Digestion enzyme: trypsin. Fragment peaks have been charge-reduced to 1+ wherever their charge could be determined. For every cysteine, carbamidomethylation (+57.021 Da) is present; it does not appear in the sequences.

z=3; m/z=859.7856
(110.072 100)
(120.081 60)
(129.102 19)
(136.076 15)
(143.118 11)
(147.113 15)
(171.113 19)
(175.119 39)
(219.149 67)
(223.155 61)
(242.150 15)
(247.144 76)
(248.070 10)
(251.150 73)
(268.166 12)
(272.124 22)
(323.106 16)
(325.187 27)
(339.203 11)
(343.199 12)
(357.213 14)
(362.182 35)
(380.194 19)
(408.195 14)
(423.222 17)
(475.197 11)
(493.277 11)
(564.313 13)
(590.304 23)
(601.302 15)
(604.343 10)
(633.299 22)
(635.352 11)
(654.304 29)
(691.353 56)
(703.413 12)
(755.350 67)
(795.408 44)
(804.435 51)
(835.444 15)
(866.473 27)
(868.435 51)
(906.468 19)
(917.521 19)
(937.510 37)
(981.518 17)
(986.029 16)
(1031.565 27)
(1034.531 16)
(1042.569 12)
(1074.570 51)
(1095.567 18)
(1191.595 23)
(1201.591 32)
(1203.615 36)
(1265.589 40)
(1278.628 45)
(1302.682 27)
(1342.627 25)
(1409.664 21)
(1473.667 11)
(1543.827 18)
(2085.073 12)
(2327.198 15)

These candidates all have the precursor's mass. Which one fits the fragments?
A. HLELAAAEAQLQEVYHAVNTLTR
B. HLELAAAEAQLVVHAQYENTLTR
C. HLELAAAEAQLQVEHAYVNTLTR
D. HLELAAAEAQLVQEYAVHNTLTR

Best fit: C
For the b and y ions, the match counts are 17 for A, 14 for B, 19 for C and 16 for D.

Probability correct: 99%
Peaks accounted for: {"175.12": "y1", "604.34": "y5", "703.41": "y6", "866.47": "y7", "937.51": "y8", "1074.57": "y9", "1203.62": "y10", "1302.68": "y11", "1543.83": "y13", "2085.07": "y19", "2327.20": "y21", "251.15": "b2", "380.19": "b3", "493.28": "b4", "247.14": "b4(2+)", "564.31": "b5", "635.35": "b6", "906.47": "b9", "1034.53": "b10", "343.20": "y6-18(2+)", "362.18": "b3-18", "223.16": "a2", "242.15": "int QL", "272.12": "int AAE", "110.07": "immonium H", "136.08": "immonium Y"}